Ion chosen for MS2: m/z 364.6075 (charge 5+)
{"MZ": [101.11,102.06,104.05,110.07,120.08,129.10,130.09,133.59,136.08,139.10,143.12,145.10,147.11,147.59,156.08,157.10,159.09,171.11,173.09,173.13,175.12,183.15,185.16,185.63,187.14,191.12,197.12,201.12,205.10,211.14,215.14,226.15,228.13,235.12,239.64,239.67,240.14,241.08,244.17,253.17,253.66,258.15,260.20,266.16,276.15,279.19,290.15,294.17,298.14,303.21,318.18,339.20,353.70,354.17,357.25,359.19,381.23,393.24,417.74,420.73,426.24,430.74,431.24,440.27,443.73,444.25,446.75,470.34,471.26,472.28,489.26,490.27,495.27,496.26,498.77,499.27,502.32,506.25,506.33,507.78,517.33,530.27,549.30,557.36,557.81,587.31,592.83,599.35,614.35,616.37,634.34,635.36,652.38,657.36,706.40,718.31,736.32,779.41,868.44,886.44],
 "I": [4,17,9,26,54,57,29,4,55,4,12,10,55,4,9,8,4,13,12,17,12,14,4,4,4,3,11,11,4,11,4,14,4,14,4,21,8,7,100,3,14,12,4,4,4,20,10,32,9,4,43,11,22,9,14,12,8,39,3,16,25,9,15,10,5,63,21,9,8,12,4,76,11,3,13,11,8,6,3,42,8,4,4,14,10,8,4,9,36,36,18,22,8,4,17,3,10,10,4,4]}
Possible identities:
* RHVIEAVYSRLNPHK [very high]
PTMs: none | Calculated monoisotopic mass: 1818.0013 Da | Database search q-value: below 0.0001 | From protein: Protein phosphatase 1B (Ppm1b, P36993) | Neutral mass: 1818.001 Da
Annotation: 101.11 (K immonium) | 102.06 (E immonium) | 110.07 (H immonium) | 129.10 (y1-18) | 130.09 (y1-17) | 136.08 (Y immonium) | 147.11 (y1) | 147.59 (b2(2+)) | 191.12 (y3(2+)) | 197.12 (b3(2+)) | 253.66 (b4(2+)) | 266.16 (y2-18) | 294.17 (b2) | 318.18 (b5(2+)) | 353.70 (b6(2+)) | 381.23 (y3) | 393.24 (b3) | 417.74 (y7-17(2+)) | 426.24 (y7(2+)) | 495.27 (y4) | 498.77 (y8-18(2+)) | 499.27 (y8-17(2+)) | 507.78 (y8(2+)) | 592.83 (y10(2+)) | 635.36 (b5) | 657.36 (y11(2+)) | 706.40 (b6)

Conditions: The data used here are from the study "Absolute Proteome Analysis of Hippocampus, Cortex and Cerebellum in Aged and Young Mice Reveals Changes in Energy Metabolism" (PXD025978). The sample derives from Mus musculus. Conditions of this sample: strain: C57BL/10J; extract: SDS lysate, MED FASP LysC and trypsin digest. Proteins were cut into peptides with trypsin. Fragment spectra were generated by HCD and measured on Q Exactive HF.